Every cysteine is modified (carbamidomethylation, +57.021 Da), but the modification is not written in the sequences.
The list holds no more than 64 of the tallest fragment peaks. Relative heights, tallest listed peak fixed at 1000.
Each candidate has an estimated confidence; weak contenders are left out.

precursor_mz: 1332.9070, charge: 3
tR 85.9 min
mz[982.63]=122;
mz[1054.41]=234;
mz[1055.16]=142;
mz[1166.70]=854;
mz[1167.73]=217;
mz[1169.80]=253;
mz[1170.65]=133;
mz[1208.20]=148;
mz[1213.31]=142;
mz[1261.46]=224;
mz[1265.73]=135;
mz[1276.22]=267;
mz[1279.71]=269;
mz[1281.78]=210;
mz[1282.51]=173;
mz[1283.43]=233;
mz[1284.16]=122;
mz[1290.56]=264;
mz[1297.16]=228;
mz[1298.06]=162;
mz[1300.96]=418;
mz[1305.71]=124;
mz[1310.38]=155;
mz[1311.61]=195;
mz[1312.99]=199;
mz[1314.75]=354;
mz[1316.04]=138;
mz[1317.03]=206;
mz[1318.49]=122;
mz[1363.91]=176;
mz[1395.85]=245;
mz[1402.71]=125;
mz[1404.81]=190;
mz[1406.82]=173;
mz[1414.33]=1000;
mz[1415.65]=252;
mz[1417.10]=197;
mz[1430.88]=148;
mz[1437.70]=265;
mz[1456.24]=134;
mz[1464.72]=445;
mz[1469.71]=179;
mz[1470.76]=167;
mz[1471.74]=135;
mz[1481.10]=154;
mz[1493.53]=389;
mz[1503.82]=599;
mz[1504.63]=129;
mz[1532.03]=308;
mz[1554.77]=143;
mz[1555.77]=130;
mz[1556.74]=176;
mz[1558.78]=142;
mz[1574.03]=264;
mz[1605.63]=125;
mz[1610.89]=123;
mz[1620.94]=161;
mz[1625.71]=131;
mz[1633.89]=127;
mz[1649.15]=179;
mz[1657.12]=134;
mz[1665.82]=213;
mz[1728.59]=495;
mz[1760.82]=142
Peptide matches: {"VNVEVSAEDLLTCCGIQCGDGCN(deam)GGYPSGAWSFWTK with an M+1 precursor": 0.80}
Precursor neutral mass: 3995.699 Da (M+1 peak)
Annotated peaks:
982.63  y8
1054.41  y19 2+
1166.70  y10
1167.73  y10 M+1
1169.80  b11
1170.65  b11 M+1
1283.43  y23 2+
1305.71  b24 2+
1311.61  y11-H2O
1363.91  y24 2+
1414.33  y25 2+
1415.65  b26 2+
1430.88  b13
1558.78  y14
1649.15  y29 2+
1728.59  y31 2+
1760.82  b16

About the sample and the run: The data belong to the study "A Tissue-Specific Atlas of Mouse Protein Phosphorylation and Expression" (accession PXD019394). The sample was obtained from Mus musculus. Sample details: run type: fraction series; material: brain; extract: whole proteome, in-gel tryptic digest; fraction: 10. Proteins were cut into peptides with trypsin. Mass spectrometer: LTQ Orbitrap. Fragmentation method: CID. The fragment scans are low resolution (about ±0.5 m/z).